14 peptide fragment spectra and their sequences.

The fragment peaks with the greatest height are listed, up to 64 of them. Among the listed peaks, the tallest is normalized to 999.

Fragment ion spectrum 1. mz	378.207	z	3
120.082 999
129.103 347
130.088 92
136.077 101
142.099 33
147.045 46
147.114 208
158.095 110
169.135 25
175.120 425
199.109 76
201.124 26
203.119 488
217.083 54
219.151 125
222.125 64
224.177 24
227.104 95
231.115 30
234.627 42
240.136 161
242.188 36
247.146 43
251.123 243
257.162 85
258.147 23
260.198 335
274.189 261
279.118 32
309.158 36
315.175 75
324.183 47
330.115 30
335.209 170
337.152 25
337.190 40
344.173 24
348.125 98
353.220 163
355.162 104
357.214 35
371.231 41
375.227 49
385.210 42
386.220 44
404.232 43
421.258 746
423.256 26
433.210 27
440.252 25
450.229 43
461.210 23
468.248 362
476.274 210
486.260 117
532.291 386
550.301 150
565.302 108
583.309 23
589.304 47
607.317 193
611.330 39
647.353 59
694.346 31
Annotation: 175.120 (y1); 274.189 (y2); 421.258 (y3); 550.301 (y4); 647.353 (y5); 324.183 (y5++); 258.147 (b2); 371.231 (b3); 486.260 (b4); 583.309 (b5); 158.095 (y1-NH3); 257.162 (y2-NH3); 404.232 (y3-NH3); 532.291 (y4-H2O); 315.175 (y5-H2O++); 240.136 (b2-H2O); 353.220 (b3-H2O); 468.248 (b4-H2O); 234.627 (b4-H2O++); 565.302 (b5-H2O); 694.346 (b6-H2O); 199.109 (int(PE-CO)); 219.151 (int(FV-CO)); 227.104 (int(PE)); 242.188 (int(KL)); 247.146 (int(FV)); 357.214 (int(KLD)); 120.082 (F immonium)
Call: EKLDPEFVR (prob. 99%)

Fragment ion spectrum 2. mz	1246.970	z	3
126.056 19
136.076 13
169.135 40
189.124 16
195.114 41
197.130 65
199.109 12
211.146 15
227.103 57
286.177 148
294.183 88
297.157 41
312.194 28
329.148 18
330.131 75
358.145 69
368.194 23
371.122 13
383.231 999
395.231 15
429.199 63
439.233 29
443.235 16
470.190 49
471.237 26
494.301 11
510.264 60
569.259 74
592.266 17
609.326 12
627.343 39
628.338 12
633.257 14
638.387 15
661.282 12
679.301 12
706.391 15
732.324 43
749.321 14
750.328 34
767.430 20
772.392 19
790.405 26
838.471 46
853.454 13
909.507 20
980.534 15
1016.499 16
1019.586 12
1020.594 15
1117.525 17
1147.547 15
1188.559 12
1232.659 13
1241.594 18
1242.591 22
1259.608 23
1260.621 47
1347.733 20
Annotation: 189.124 (y2); 286.177 (y3); 383.231 (y4); 853.454 (y8); 1016.499 (y9); 330.131 (b3); 429.199 (b4); 592.266 (b5); 679.301 (b6); 750.328 (b7); 1117.525 (b11); 1188.559 (b12); 1259.608 (b13); 661.282 (b6-H2O); 732.324 (b7-H2O); 1241.594 (b13-H2O); 169.135 (int(PV-CO)); 195.114 (int(PP)); 197.130 (int(PV)); 199.109 (int(PE-CO)); 211.146 (int(PL)); 227.103 (int(PE)); 294.183 (int(PPV)); 297.157 (int(PAQ)); 312.194 (int(PLT)); 329.148 (int(QEA)); 358.145 (int(PEM)); 368.194 (int(APAQ)); 439.233 (int(PAQAA)); 638.387 (int(PVTLVQ)); 136.076 (Y immonium); 1242.591 (b13-H2O 13C)
Call: DDVVYSAPAQAAAPVTLVQEAPLTTVDYPEMIPPVA (prob. 90%)

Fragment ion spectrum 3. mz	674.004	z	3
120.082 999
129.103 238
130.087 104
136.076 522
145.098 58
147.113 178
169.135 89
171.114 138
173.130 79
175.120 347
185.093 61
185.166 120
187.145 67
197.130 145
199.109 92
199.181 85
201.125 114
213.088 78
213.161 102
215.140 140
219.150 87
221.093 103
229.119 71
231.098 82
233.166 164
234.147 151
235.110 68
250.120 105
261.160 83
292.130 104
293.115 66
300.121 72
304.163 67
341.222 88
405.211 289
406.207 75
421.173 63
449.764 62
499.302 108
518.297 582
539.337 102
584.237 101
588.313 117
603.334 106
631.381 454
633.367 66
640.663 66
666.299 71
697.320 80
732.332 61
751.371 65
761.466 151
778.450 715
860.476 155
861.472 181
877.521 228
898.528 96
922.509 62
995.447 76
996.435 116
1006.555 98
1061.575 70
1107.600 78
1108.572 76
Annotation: 175.120 (y1); 304.163 (y2); 405.211 (y3); 518.297 (y4); 631.381 (y5); 778.450 (y6); 877.521 (y7); 1006.555 (y8); 1107.600 (y9); 221.093 (b2); 292.130 (b3); 584.237 (b5); 697.320 (b6); 996.435 (b9-H2O); 173.130 (int(IS-CO)); 187.145 (int(LT-CO)); 197.130 (int(LT-H2O)); 201.125 (int(IS)); 213.088 (int(ET-H2O)); 215.140 (int(LT)); 229.119 (int(EV)); 231.098 (int(ET)); 233.166 (int(FI-CO)); 235.110 (int(AY)); 261.160 (int(FI)); 293.115 (int(YE)); 421.173 (int(GAYE)); 120.082 (F immonium); 136.076 (Y immonium)
Call: YGAYEISETEVFILTER (prob. 99%)

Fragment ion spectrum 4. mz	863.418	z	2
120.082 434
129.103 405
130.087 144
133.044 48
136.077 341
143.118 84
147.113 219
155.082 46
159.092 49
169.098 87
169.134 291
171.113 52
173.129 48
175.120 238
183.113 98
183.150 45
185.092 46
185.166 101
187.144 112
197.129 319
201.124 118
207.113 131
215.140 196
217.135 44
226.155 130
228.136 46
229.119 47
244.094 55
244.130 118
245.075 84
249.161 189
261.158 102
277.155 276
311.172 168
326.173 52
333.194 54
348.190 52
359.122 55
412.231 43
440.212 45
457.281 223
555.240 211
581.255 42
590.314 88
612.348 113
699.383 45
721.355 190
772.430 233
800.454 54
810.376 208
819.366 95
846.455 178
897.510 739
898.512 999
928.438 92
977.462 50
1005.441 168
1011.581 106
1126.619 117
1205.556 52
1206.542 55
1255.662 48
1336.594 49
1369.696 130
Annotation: 147.113 (y1); 261.158 (y2); 457.281 (y4); 819.366 (y7); 1005.441 (y9); 1205.556 (y11); 1336.594 (y12); 277.155 (b2); 129.103 (y1-H2O); 130.087 (y1-NH3); 244.130 (y2-NH3); 590.314 (b5-H2O); 249.161 (a2); 311.172 (int(PVN)); 133.044 (C(cam) immonium); 136.077 (Y immonium)
Call: YLIMSIGESC(cam)DPVNK (prob. 99%)

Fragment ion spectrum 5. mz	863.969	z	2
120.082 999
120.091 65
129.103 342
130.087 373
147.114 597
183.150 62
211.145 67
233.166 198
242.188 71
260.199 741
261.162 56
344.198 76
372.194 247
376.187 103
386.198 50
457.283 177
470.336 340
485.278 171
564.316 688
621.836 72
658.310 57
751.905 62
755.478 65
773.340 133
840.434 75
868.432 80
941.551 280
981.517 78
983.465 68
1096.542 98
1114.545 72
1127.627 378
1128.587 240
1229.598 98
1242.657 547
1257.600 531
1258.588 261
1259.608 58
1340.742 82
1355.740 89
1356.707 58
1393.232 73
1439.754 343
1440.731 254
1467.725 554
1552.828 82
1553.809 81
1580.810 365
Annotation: 147.114 (y1); 260.199 (y2); 470.336 (y4); 755.478 (y6); 941.551 (y7); 1127.627 (y9); 564.316 (y9++); 1242.657 (y10); 621.836 (y10++); 1355.740 (y11); 751.905 (y12++); 372.194 (b3); 485.278 (b4); 1257.600 (b10); 1467.725 (b12); 1580.810 (b13); 129.103 (y1-H2O); 130.087 (y1-NH3); 242.188 (y2-H2O); 344.198 (a3); 457.283 (a4); 1229.598 (a10); 1552.828 (a13); 183.150 (int(PI-CO)); 211.145 (int(PI)); 233.166 (int(LF-CO)); 261.162 (int(LF)); 376.187 (int(FID)); 120.082 (F immonium)
Call: (pyro)-QLFIDGEWREPILK (prob. 99%)

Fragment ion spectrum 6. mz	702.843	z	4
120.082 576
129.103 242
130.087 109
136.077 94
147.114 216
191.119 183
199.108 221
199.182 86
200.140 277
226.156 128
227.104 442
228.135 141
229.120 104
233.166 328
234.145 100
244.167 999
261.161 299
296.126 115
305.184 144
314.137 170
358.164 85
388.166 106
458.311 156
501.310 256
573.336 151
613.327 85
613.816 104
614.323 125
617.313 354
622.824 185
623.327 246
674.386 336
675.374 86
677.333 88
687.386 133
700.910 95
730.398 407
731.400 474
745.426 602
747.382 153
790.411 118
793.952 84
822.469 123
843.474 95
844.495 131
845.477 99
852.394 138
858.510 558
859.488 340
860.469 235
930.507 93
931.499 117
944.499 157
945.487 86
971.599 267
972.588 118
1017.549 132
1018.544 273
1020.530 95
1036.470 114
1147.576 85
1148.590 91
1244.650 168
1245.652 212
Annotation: 147.114 (y1); 234.145 (y2); 305.184 (y3); 501.310 (y5); 852.394 (y15++); 228.135 (b2); 677.333 (b6); 790.411 (b7); 129.103 (y1-H2O); 130.087 (y1-NH3); 200.140 (a2); 120.082 (F immonium); 136.077 (Y immonium)
Call: NISQYAIMAIGM(ox)QVEDHQFDPVASK (prob. 85%) / something else (prob. 15%)

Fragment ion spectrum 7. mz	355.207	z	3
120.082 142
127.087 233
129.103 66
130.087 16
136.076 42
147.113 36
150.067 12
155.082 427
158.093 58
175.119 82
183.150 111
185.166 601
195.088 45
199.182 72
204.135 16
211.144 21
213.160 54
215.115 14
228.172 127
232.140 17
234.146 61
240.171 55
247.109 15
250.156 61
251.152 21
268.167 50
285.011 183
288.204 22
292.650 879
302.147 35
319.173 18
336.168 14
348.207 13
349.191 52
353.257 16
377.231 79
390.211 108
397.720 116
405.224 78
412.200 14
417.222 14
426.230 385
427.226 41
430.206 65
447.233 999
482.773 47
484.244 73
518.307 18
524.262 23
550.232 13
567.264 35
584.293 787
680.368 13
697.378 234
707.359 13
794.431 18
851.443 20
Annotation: 175.119 (y1); 232.140 (y2); 319.173 (y3); 390.211 (y4); 447.233 (y5); 584.293 (y6); 292.650 (y6++); 697.378 (y7); 349.191 (y7++); 794.431 (y8); 397.720 (y8++); 851.443 (y9); 426.230 (y9++); 482.773 (y10++); 213.160 (b2); 158.093 (y1-NH3); 215.115 (y2-NH3); 302.147 (y3-NH3); 430.206 (y5-NH3); 567.264 (y6-NH3); 417.222 (y9-H2O++); 185.166 (a2); 127.087 (int(GP-CO)); 155.082 (int(GP)); 183.150 (int(PI-CO)); 195.088 (int(HG)); 211.144 (int(PI)); 251.152 (int(IH)); 268.167 (int(IGP)); 348.207 (int(PIH)); 405.224 (int(GPIH))
Call: VIGPIHGASGR (prob. 99%)

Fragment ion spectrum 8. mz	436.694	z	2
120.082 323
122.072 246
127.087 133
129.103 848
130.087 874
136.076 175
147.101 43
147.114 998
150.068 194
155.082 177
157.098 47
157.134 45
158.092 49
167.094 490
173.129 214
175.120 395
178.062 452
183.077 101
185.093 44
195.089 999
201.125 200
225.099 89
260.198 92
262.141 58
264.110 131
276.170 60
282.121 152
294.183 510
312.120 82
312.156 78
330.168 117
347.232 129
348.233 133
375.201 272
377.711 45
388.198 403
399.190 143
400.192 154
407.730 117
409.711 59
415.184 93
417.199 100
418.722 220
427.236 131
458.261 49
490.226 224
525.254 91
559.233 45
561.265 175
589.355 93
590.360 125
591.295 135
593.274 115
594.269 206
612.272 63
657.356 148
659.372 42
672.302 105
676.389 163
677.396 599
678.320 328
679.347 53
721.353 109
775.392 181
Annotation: 175.120 (y1); 375.201 (y3); 490.226 (y4); 561.265 (y5); 183.077 (b2); 312.120 (b3); 158.092 (y1-NH3); 672.302 (y6-H2O); 155.082 (a2)
Call: (pyro)-QAEADAER (prob. 90%)

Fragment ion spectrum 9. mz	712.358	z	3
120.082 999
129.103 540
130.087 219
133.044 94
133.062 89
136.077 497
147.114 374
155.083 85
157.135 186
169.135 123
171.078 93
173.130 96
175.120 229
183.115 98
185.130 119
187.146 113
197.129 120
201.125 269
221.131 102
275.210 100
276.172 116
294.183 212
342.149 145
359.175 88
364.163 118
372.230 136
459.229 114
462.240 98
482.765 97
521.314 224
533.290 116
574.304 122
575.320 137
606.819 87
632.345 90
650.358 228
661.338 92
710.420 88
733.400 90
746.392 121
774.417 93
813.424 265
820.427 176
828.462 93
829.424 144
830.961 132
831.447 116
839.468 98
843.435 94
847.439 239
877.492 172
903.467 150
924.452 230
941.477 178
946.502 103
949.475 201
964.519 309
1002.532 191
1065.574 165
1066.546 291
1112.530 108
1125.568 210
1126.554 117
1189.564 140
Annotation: 147.114 (y1); 294.183 (y2); 521.314 (y5); 650.358 (y6); 813.424 (y7); 941.477 (y8); 1189.564 (y10); 276.172 (b2); 462.240 (b4); 575.320 (b5); 632.345 (b6); 746.392 (b7); 847.439 (b8); 946.502 (b9); 129.103 (y1-H2O); 130.087 (y1-NH3); 924.452 (y8-NH3); 1125.568 (y10-CH4SO); 829.424 (b8-H2O); 173.130 (int(TV-CO)); 183.115 (int(TV-H2O)); 201.125 (int(TV)); 120.082 (F immonium); 136.077 (Y immonium)
Call: KFADIGNTVTM(ox)QYEGGIFK (prob. 99%)

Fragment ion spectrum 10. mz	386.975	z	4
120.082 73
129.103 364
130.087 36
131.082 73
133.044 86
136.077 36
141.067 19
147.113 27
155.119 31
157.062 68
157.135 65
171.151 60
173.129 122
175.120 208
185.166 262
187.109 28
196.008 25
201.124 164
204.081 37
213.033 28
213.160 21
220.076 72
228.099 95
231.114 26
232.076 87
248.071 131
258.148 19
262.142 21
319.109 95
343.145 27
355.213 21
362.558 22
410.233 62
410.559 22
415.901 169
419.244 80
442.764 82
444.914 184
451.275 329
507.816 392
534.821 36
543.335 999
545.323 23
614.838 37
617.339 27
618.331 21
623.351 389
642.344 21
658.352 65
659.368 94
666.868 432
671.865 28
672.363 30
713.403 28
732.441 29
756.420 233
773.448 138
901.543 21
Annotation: 175.120 (y1); 419.244 (y3); 773.448 (y6); 901.543 (y7); 451.275 (y7++); 507.816 (y8++); 543.335 (y9++); 362.558 (y9+++); 623.351 (y10++); 415.901 (y10+++); 666.868 (y11++); 444.914 (y11+++); 213.160 (b2); 659.368 (y5-NH3); 756.420 (y6-NH3); 442.764 (y7-NH3++); 534.821 (y9-NH3++); 614.838 (y10-NH3++); 658.352 (y11-NH3++); 185.166 (a2); 173.129 (int(LS-CO)); 201.124 (int(LS)); 204.081 (int(C(cam)A-CO)); 220.076 (int(SC(cam)-CO)); 232.076 (int(C(cam)A)); 248.071 (int(SC(cam))); 319.109 (int(SC(cam)A)); 355.213 (int(PTR)); 120.082 (F immonium); 133.044 (C(cam) immonium)
Call: VLSC(cam)AIKPTRPFR (prob. 99%)

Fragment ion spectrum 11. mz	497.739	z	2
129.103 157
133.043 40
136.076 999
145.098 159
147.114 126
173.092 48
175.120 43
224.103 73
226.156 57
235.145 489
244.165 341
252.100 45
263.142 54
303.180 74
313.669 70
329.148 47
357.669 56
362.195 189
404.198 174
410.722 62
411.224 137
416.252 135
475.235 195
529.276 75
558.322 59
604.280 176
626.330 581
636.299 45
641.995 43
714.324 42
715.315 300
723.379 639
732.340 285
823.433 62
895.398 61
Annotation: 147.114 (y1); 244.165 (y2); 404.198 (y3); 475.235 (y4); 604.280 (y5); 732.340 (y6); 895.398 (y7); 263.142 (b2); 129.103 (y1-H2O); 226.156 (y2-H2O); 714.324 (y6-H2O); 715.315 (y6-NH3); 357.669 (y6-H2O++); 235.145 (a2); 329.148 (int(QEA)); 133.043 (C(cam) immonium); 136.076 (Y immonium)
Call: VYQEAC(cam)PK (prob. 99%)

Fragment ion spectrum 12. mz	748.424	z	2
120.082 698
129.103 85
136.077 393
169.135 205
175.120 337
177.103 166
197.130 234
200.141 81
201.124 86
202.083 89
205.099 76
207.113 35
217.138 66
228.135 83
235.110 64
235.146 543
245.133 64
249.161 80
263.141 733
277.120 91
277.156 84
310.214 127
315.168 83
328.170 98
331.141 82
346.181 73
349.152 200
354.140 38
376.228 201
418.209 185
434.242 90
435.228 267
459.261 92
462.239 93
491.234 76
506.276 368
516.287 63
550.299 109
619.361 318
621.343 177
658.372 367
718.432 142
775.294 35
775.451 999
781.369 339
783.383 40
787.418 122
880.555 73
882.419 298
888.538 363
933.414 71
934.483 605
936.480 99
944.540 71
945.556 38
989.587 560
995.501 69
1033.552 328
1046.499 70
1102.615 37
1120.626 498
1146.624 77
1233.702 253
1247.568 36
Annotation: 175.120 (y1); 506.276 (y4); 619.361 (y5); 718.432 (y6); 775.451 (y7); 888.538 (y8); 989.587 (y9); 1120.626 (y10); 1233.702 (y11); 263.141 (b2); 376.228 (b3); 418.209 (y3-NH3); 1102.615 (y10-H2O); 245.133 (b2-H2O); 235.146 (a2); 249.161 (int(YI-CO)); 277.156 (int(YI)); 328.170 (int(IMT-H2O)); 346.181 (int(IMT)); 136.077 (Y immonium)
Call: VYIMTLGVLAPYR (prob. 99%)

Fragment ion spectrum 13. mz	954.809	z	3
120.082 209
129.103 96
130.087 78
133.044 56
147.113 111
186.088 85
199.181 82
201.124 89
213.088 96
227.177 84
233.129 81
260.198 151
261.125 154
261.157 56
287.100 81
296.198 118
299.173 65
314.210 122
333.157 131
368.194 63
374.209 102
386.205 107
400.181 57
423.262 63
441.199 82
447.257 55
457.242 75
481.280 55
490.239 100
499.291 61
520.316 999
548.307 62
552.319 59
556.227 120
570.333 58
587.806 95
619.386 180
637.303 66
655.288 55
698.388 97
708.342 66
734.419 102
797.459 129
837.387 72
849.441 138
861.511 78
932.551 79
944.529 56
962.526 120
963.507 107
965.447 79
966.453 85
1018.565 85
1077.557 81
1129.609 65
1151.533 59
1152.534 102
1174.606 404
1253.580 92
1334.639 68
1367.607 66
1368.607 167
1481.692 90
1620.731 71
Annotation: 147.113 (y1); 260.198 (y2); 423.262 (y3); 520.316 (y4); 619.386 (y5); 734.419 (y6); 849.441 (y7); 962.526 (y8); 1077.557 (y9); 1174.606 (y10); 587.806 (y10++); 1334.639 (y11); 1620.731 (y14); 386.205 (b5); 499.291 (b6); 570.333 (b7); 698.388 (b8); 797.459 (b9); 944.529 (b10); 1129.609 (b12); 129.103 (y1-H2O); 130.087 (y1-NH3); 368.194 (b5-H2O); 481.280 (b6-H2O); 552.319 (b7-H2O); 186.088 (int(GQ)); 213.088 (int(PD)); 233.129 (int(PY-CO)); 261.125 (int(PY)); 287.100 (int(GND)); 299.173 (int(AQV)); 333.157 (int(FGQ)); 374.209 (int(PYL)); 441.199 (int(PDLD)); 556.227 (int(PDLDD)); 120.082 (F immonium); 133.044 (C(cam) immonium)
Call: LGGSALAQVFGQIGNDC(cam)PDLDDVPYLK (prob. 99%)

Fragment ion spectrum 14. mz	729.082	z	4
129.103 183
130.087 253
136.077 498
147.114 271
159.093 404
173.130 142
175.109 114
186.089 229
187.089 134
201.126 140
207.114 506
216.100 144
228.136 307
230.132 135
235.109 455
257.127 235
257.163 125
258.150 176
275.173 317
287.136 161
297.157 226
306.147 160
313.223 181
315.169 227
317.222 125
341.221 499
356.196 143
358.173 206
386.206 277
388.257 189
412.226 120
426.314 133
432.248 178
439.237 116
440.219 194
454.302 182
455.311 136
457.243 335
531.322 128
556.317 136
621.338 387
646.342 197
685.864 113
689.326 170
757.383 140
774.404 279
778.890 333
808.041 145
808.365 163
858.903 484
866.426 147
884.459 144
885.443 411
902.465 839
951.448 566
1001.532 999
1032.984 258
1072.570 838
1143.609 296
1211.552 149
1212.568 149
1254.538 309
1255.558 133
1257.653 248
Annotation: 621.338 (y11++); 685.864 (y12++); 778.890 (y14++); 858.903 (y15++); 951.448 (y17++); 1032.984 (y18++); 1211.552 (y22++); 808.041 (y22+++); 235.109 (b2); 306.147 (b3); 257.163 (y2-NH3); 207.114 (a2); 136.077 (Y immonium); 159.093 (W immonium)
Call: AYAWGGNEYGQC(cam)GEEPSKDETGRPVR (prob. 90%)

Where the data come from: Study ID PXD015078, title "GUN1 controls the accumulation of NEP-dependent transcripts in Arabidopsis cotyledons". Sampled organism(s): Arabidopsis thaliana. Soluble protein extracts from 6-day-old seedlings grown on plates with or without the plastid translation inhibitor lincomycin were analysed by DDA proteomics to find chloroplast transit peptide fragments. Wild type and gun1 mutants were compared; the runs here are wild type (Col-0) only. Digestion was done with trypsin. Data acquired on Q Exactive.